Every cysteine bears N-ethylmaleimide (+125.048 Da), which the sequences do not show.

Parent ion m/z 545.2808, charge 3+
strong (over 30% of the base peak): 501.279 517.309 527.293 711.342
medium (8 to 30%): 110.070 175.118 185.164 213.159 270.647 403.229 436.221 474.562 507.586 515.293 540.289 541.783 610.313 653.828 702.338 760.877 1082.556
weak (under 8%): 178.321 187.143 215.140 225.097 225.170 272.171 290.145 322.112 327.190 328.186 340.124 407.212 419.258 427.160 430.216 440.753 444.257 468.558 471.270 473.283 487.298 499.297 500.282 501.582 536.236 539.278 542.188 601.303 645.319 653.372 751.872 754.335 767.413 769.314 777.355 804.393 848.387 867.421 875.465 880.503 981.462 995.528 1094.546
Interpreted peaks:
* 110.07 = imm(H)
* 175.12 = y1
* 185.16 = a2
* 213.16 = b2
* 225.10 = internal SH
* 270.65 = y4++
* 290.15 = y2
* 322.11 = internal DSH-H2O
* 327.19 = y5++
* 328.19 = b3
* 340.12 = internal DSH
* 403.23 = y3
* 427.16 = internal DSHS
* 436.22 = y11+++
* 440.75 = y7++
* 474.56 = y12+++
* 507.59 = y13+++
* 539.28 = parent-H2O+++
* 540.29 = y4
* 541.78 = y9++
* 601.30 = y10-H2O++
* 610.31 = y10++
* 645.32 = y11-NH3++
* 653.37 = y5
* 653.83 = y11++
* 702.34 = y12-H2O++
* 711.34 = y12++
* 751.87 = y13-H2O++
* 754.34 = b7
* 760.88 = y13++
* 767.41 = y6
* 867.42 = b8
* 880.50 = y7
* 981.46 = b9
* 995.53 = y8
* 1082.56 = y9
* 1094.55 = b10
Rank 1: IVDSHSDLNLHIDR
Conf.: secure, 99%
Modified residues: none
Theoretical neutral mass: 1632.8220 Da
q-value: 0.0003
Precursor neutral mass: 1632.821 Da
Order taken from the database: none

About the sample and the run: Organisms in this study: Yarrowia lipolytica and Rhodotorula toruloides. Conditions of this sample: strain: IFO0880; material: cells; method: label-free data-dependent acquisition, Orbitrap Fusion Lumos. Proteolysis: trypsin. The peptide ions were fragmented by HCD.